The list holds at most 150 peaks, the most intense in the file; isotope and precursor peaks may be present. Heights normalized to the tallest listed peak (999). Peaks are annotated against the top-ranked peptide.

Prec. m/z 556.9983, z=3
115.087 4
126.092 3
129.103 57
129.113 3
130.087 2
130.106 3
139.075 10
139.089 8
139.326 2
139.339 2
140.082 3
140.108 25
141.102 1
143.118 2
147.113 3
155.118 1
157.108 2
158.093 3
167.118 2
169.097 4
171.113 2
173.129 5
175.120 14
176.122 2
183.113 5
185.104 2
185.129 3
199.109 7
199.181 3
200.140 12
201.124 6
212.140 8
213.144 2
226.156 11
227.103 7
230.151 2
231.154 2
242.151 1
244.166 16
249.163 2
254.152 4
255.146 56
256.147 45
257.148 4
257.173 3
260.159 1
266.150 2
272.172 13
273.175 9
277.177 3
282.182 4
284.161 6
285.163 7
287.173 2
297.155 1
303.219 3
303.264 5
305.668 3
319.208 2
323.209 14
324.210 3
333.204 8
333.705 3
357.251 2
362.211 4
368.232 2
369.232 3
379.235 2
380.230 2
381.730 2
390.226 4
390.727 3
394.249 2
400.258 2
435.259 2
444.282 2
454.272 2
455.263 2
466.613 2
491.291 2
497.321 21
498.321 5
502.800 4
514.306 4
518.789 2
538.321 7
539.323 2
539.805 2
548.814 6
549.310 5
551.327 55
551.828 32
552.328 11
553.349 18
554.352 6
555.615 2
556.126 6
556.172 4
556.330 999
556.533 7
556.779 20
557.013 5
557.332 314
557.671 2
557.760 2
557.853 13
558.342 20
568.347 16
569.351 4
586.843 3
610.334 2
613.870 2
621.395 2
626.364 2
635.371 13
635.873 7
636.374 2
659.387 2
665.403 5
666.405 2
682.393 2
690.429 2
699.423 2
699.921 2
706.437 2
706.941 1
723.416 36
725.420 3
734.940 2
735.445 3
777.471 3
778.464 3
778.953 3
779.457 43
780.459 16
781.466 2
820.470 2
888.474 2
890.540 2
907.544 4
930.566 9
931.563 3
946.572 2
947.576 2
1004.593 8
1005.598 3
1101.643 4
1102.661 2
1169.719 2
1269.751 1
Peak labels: y2-NH3 = 255.146; y9++ = 551.327; y6 = 723.416; y9++ isotope = 551.828; y4 = 497.321; a3 = 244.166; b6 = 568.347; y1 = 175.120; int(PKP) = 323.209; y2 = 272.172; b12++ = 635.371; int(AK) = 200.140; y9++ 2nd isotope = 552.328; int(KP) = 226.156; b7++ = 333.204; y8 = 1004.593; int(PE-CO) = 199.109; b12++ isotope = 635.873; int(PE) = 227.103; b2 = 201.124; y4 isotope = 498.321; b2-H2O = 183.113; b7 = 665.403; a2 = 173.129; y9 = 1101.643; int(PA) = 169.097; b6 isotope = 569.351; y8++ = 502.800; y6++ = 362.211; y7 = 907.544; b3-H2O = 254.152; int(PK(prop)) = 282.182; y14++ = 778.464; y1-NH3 = 158.093; y8 isotope = 1005.598; b7++ isotope = 333.705; int(PKP) isotope = 324.210; y13++ isotope = 735.445; immonium R = 129.113; b11++ = 586.843; y13++ = 734.940; int(PPK(prop)) = 379.235; y1 isotope = 176.122; b7 isotope = 666.405; y1-H2O = 157.108; b12++ 2nd isotope = 636.374; b13++ = 699.423; int(AKPA) = 368.232; y4++ = 249.163; y7++ = 454.272; y5 = 626.364; b9 = 946.572; int(SAK) = 287.173; y12+++ = 466.613; b4 = 400.258; b8++ = 381.730; int(PAP) = 266.150; b13++ isotope = 699.921; int(KPAP) = 394.249; y11 = 1269.751; int(PA-CO) = 141.102
Putative IDs:
1) LSAKPAPPK(prop)PEPKPR (fairly high, 85%)
2) LSAKPAPPKPEPK(prop)PR (very low, 5%)
Bond coverage: 13 of 14; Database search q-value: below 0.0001; Protein match: High mobility group nucleosome-binding domain-containing protein 3 (HMGN3, Q15651); Location: 30-44; Taxon: Homo sapiens; Stretches of unproven order: P5-A6

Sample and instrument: Source organism: Homo sapiens. Experimental condition: strain: U2OS; material: cells (histone gel bands from total extract). Cleaved with trypsin. Acquisition: HCD on Q Exactive HF.